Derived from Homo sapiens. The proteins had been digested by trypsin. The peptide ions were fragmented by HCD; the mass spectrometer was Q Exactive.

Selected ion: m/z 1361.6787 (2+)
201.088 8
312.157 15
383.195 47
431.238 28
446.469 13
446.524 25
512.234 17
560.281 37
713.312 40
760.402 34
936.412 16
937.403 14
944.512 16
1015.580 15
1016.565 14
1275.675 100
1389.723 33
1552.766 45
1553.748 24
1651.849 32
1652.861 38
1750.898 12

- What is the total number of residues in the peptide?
  Residues: 25.

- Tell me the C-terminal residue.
  R (arginine).

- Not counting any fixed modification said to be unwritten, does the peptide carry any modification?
  Yes; cyclisation to pyroglutamate on the N-terminus.

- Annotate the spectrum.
  y3 (431.238), y4 (560.281), y6 (760.402), y8 (944.512), y11 (1275.675), y12 (1389.723), y13 (1552.766), y14 (1651.849), y15 (1750.898), b3 (312.157), b4 (383.195), b5 (512.234), b7 (713.312), internal AE (201.088), y14+i (1652.861)

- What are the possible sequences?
  1. (pyro)-QSLAENSGTTVVYNPYAALSIEQQR, probability 0.99

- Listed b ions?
  b3, b4, b5 and b7.

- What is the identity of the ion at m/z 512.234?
  You are looking at b5 at m/z 512.234, which corresponds to the first 5 residues (QSLAE), charge 1+.

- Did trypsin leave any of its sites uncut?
  It has none.